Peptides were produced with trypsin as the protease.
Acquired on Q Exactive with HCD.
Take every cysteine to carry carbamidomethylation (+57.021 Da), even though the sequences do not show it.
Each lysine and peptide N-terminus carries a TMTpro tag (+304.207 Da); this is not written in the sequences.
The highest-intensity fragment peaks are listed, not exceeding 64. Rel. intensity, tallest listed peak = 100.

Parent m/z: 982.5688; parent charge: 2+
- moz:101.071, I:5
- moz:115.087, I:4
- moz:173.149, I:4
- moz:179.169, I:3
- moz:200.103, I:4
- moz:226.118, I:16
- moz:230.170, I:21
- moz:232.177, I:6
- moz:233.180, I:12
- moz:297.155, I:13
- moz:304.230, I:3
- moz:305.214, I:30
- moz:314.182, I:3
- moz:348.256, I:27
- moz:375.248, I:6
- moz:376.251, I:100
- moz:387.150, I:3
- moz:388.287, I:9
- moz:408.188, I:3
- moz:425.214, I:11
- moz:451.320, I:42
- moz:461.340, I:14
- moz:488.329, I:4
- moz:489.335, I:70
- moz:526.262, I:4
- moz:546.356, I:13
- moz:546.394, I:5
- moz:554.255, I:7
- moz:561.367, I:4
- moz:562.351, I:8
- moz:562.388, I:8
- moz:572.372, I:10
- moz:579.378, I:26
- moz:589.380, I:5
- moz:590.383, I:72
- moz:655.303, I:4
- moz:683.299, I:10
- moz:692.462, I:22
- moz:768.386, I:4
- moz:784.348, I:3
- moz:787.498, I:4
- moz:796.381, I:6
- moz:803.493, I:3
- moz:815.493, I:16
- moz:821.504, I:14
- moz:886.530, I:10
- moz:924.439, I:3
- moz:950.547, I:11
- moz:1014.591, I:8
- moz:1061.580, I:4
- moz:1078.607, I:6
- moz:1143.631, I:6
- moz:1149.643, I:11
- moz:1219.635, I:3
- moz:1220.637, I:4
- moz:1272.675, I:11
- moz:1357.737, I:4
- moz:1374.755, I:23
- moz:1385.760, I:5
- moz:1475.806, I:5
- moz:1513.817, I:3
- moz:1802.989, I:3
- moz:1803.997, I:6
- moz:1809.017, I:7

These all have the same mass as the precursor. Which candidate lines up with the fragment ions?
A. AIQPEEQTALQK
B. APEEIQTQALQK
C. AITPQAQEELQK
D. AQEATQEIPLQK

Choose C, AITPQAQEELQK.

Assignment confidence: very high
Ions assigned: immonium Q at 101.071; internal QA at 200.103; internal PQ at 226.118; internal PQA at 297.155; cleaved tag at 305.214; a_1 at 348.256; b_1 at 376.251; internal QEE at 387.150; internal PQAQ at 425.214; y_1 at 451.320; a_2 at 461.340; b_2 at 489.335; internal PQAQE at 554.255; y_2-H2O at 561.367; y_2-NH3 at 562.351; a_3 at 562.388; b_3-H2O at 572.372; y_2 at 579.378; b_3 at 590.383; internal PQAQEE at 683.299; y_3 at 692.462; a_5 at 787.498; y_4-H2O at 803.493; b_5 at 815.493; y_4 at 821.504; b_6 at 886.530; y_5 at 950.547; b_7 at 1014.591; y_6-NH3 at 1061.580; y_6 at 1078.607; b_8 at 1143.631; y_7 at 1149.643; b_9 at 1272.675; y_9-NH3 at 1357.737; y_9 at 1374.755; b_10 at 1385.760; y_10 at 1475.806; b_11 at 1513.817